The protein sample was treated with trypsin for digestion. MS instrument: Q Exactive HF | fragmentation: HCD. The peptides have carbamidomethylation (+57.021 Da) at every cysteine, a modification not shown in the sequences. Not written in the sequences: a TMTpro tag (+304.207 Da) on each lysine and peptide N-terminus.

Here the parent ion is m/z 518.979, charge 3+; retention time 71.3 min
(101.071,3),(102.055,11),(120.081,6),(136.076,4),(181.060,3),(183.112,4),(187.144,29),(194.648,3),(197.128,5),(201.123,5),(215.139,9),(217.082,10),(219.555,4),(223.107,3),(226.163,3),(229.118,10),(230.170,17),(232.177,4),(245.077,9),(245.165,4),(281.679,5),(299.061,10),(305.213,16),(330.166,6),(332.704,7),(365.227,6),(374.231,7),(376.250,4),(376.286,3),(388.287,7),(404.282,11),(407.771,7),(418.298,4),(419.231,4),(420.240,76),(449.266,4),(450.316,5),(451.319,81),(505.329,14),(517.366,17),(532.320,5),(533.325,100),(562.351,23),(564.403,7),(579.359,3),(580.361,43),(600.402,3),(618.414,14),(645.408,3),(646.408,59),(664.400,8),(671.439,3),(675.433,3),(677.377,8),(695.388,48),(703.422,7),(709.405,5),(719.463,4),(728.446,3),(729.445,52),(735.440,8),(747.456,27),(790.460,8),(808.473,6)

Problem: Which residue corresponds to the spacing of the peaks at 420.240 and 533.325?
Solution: A residue mass of 113.084, that of leucine or isoleucine (L/I), matches the observed gap of 113.085.

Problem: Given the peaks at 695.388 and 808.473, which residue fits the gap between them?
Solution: The spacing of 113.085 matches leucine or isoleucine (L/I), whose residue mass is 113.084.

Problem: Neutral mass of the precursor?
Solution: Applying (m/z − 1.00728) × 3 yields 1553.915 Da.

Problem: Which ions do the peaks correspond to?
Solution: y1 +K = 451.319; y1^2 = 226.163; y2 +E = 580.361; y3 +D = 695.388; y4 +L = 808.473; b1 +D = 420.240; b2 +L = 533.325; b3 +L = 646.408; b4 +T = 747.456; y2-H2O = 562.351; y2-H2O^2 = 281.679; y3-H2O = 677.377; y4-H2O = 790.460; b4-H2O = 729.445; a2 = 505.329; a3 = 618.414; a4 = 719.463; internal LT-CO = 187.144; internal LT-H2O = 197.128; internal LD-CO = 201.123; internal LT = 215.139; internal DE-CO = 217.082; internal LD = 229.118; internal DE = 245.077; internal TLD = 330.166; Imm-E = 102.055; intact tag = 305.213

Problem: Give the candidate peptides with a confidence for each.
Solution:
- DLLTLDEK (confidence 0.99)

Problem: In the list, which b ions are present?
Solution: b1, b2, b3 and b4.

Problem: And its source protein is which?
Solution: Small ribosomal subunit protein uS4z (RPS9B, Q9LXG1), residues 60 to 67; it is shared, with other genes numbering 1.

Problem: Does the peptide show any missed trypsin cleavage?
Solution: No, none.